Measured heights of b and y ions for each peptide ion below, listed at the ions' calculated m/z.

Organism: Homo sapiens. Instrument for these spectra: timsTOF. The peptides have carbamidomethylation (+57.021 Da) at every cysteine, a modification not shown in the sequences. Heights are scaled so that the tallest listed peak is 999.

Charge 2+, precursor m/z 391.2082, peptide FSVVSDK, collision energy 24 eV
262.140 <410> [y2]
349.172 <491> [y3]
448.240 <886> [y4]
547.309 <729> [y5]
634.341 <999> [y6]

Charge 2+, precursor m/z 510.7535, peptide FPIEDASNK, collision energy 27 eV
419.225 <105> [y4]
534.252 <472> [y5]
602.282 <205> [b5]
663.294 <50> [y6]
673.319 <283> [b6]
776.378 <999> [y7]
873.431 <232> [y8]
874.394 <263> [b8]

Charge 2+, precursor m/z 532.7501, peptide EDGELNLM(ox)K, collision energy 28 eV
521.275 <472> [y4]
634.359 <999> [y5]
658.268 <549> [b6]
763.402 <812> [y6]
820.423 <571> [y7]
935.450 <724> [y8]

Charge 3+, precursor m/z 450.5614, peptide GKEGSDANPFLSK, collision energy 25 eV
234.145 <582> [y2]
315.166 <802> [b3]
347.229 <991> [y3]
372.188 <621> [b4]
459.220 <716> [b5]
494.297 <802> [y4]
574.247 <999> [b6]
591.350 <841> [y5]
645.284 <621> [b7]
705.393 <409> [y6]
759.327 <582> [b8]

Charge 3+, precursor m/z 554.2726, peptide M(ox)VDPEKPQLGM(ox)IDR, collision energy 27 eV
362.138 <635> [b3]
537.292 <559> [y9 2+]
607.287 <352> [y5]
650.340 <710> [y11 2+]
707.853 <999> [y12 2+]
720.371 <333> [y6]
941.440 <421> [b8]
945.482 <421> [y8]

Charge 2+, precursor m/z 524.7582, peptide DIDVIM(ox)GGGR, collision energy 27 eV
229.118 <202> [b2]
344.145 <430> [b3]
346.183 <270> [y4]
443.214 <290> [b4]
493.219 <486> [y5]
556.298 <187> [b5]
606.303 <889> [y6]
703.333 <151> [b6]
705.371 <187> [y7]
760.355 <89> [b7]
820.398 <999> [y8]

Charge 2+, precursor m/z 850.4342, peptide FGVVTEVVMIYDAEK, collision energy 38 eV
276.155 <194> [y2]
304.166 <539> [b3]
347.193 <217> [y3]
403.234 <199> [b4]
462.219 <157> [y4]
504.282 <258> [b5]
625.283 <480> [y5]
633.324 <514> [b6]
732.393 <209> [b7]
738.367 <404> [y6]
831.461 <369> [b8]
869.407 <999> [y7]
962.502 <113> [b9]
968.476 <514> [y8]
1067.544 <436> [y9]
1075.586 <59> [b10]
1196.587 <340> [y10]
1297.634 <221> [y11]
1353.676 <106> [b12]
1396.703 <280> [y12]
1552.793 <197> [y14]
1553.756 <157> [b14]

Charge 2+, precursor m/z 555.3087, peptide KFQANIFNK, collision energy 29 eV
261.156 <519> [y2]
408.224 <999> [y3]
521.308 <624> [y4]
589.309 <736> [b5]
635.351 <572> [y5]
702.393 <545> [b6]
706.388 <283> [y6]
834.447 <381> [y7]
849.462 <664> [b7]
963.505 <401> [b8]
981.515 <585> [y8]

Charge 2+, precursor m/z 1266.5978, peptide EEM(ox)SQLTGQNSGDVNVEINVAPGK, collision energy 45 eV
301.187 <999> [y3]
372.224 <443> [y4]
493.160 <323> [b4]
827.462 <174> [y8]
926.531 <467> [y9]
1020.430 <532> [b9]
1492.622 <144> [b14]

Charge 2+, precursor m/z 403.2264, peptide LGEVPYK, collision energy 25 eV
300.155 <259> [b3]
310.176 <245> [y2]
407.229 <734> [y3]
506.297 <140> [y4]
635.340 <332> [y5]
659.340 <210> [b6]
692.361 <999> [y6]